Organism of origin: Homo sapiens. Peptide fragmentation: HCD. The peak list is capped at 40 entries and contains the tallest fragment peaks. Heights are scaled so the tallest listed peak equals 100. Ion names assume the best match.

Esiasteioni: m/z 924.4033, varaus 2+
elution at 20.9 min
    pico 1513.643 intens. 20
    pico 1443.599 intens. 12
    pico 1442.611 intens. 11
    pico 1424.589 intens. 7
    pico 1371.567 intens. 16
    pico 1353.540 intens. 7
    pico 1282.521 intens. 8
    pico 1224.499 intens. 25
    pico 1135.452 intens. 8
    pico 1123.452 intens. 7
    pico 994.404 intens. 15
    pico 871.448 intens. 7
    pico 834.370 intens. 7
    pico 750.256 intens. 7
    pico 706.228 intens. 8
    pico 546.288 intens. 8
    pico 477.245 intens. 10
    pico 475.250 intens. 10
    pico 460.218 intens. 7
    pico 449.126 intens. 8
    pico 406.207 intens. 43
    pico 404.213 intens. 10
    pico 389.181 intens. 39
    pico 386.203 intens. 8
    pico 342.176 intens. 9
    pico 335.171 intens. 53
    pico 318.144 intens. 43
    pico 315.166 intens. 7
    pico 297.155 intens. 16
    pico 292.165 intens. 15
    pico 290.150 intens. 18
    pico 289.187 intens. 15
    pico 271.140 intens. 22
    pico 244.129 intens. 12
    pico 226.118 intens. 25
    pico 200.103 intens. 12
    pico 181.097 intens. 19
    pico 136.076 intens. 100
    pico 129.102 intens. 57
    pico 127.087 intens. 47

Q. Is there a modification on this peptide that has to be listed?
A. Yes, this peptide carries carbamylation on the N-terminus, carbamidomethylation on C8 and carbamidomethylation on C9.

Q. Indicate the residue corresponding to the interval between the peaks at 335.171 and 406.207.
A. Spacing 71.036 -> alanine (A), residue mass 71.037.

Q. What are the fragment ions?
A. 289.19 y3, 404.21 y4, 475.25 y5, 546.29 y6, 834.37 y8, 994.40 y9, 1123.45 y10, 1224.50 y11, 1371.57 y12, 1442.61 y13, 1513.64 y14, 335.17 b2, 406.21 b3, 477.25 b4, 386.20 y4-18, 1353.54 y12-18, 1424.59 y13-18, 318.14 b2-17, 389.18 b3-17, 460.22 b4-17, 200.10 internal QA, 244.13 internal DK, 271.14 internal QAA, 290.15 internal AAF, 315.17 internal ADK, 449.13 internal C(+57.02)C(+57.02)Q, 136.08 immonium Y

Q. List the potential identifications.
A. (+43.01)-YKAAFTEC(+57.02)C(+57.02)QAADKAA
Reliability: near certain
Could also be: none found

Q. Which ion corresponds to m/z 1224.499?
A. The peak at m/z 1224.499 is the ion y11, which here means the last 11 residues (TECCQAADKAA), charge 1+.

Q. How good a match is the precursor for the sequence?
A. -3.1 ppm, based on a calculated m/z of 924.4062.